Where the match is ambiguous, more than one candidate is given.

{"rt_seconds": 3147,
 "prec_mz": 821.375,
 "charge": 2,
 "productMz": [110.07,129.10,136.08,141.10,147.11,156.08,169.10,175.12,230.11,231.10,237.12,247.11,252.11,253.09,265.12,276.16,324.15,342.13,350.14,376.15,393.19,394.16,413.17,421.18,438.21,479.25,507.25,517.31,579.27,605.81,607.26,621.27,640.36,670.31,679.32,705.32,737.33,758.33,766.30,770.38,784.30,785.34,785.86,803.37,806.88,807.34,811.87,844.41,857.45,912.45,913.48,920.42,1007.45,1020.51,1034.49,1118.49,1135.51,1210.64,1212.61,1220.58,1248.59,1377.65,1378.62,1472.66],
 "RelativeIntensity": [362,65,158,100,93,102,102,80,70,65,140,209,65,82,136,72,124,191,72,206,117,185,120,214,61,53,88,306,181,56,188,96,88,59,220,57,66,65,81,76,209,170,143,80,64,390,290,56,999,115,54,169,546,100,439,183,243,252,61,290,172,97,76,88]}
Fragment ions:
y9	1007.45
y7	807.34
y10	1135.51
b2-H2O	247.11
b3-H2O	376.15
b3	394.16
y10-NH3	1118.49
y11	1248.59
y8	920.42
Y immonium	136.08
a2	237.12
b2	265.12
y12	1377.65
y5	621.27
y1	147.11
b4	507.25
y2	276.16
y1-H2O	129.10
Proposed sequence: YTELQSLGETDEEK
Probability: 90%
Competing matches: none
PTMs: none; Molecular formula: C69H108N16O30; Calculated mass: 1640.7417 Da; Share of listed intensity explained: 32%; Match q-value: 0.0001; Protein: Small ribosomal subunit protein mS23 (Mrps23, D3ZIN7); Location: 103-116; Species: Rattus norvegicus; Precursor neutral mass: 1640.735 Da; Residues the ladder does not order: Y1-T2, G8-E9, T10-E12

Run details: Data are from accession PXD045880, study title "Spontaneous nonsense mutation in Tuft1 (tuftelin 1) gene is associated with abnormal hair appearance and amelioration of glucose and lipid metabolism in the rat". Origin (species): Rattus norvegicus. The digest was prepared with trypsin. Instrument = Orbitrap Exploris 480; fragmentation = HCD.